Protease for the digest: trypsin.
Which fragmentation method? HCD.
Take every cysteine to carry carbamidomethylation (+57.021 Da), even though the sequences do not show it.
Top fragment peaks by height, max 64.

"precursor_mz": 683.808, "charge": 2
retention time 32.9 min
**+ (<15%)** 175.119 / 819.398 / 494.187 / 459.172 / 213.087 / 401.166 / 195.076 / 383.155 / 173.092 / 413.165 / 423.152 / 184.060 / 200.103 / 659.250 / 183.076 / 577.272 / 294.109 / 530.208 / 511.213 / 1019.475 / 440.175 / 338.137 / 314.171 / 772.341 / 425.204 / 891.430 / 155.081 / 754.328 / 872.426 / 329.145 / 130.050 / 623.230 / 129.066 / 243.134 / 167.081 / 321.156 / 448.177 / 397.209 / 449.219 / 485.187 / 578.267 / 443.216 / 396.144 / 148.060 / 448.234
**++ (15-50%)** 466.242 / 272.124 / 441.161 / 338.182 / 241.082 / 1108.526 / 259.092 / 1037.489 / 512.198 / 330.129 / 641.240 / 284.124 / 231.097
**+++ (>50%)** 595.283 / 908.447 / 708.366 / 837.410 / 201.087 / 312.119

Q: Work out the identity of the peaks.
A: 175.119 is y1 +R; 338.182 is y2 +Y; 466.242 is y3 +Q; 595.283 is y4 +E; 708.366 is y5 +I; 837.410 is y6 +E; 908.447 is y7 +A; 1037.489 is y8 +Q[Deamidated]; 1108.526 is y9 +A; 259.092 is b2 +EE; 330.129 is b3 +A; 459.172 is b4 +Q[Deamidated]; 530.208 is b5 +A; 659.250 is b6 +E; 772.341 is b7 +I; 321.156 is y2-NH3; 449.219 is y3-NH3; 577.272 is y4-H2O; 819.398 is y6-H2O; 1019.475 is y8-H2O; 241.082 is b2-H2O; 312.119 is b3-H2O; 441.161 is b4-H2O; 512.198 is b5-H2O; 641.240 is b6-H2O; 754.328 is b7-H2O; 231.097 is a2; 173.092 is internal-EA-CO; 183.076 is internal-EA-H2O; 201.087 is internal-EA; 243.134 is internal-EI; 272.124 is internal-AQ[Deamidated]A; 314.171 is internal-AEI; 401.166 is internal-EAQ[Deamidated]A; 443.216 is internal-Q[Deamidated]AEI

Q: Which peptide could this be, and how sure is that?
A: EEAQ[Deamidated]AEIEQYR (0.99)

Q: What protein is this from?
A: V-type proton ATPase subunit G 1 (ATP6V1G1, O75348), residues 38 to 48.

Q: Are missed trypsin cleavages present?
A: No site was missed.

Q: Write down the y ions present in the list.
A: y1, y2, y3, y4, y5, y6, y7, y8 and y9.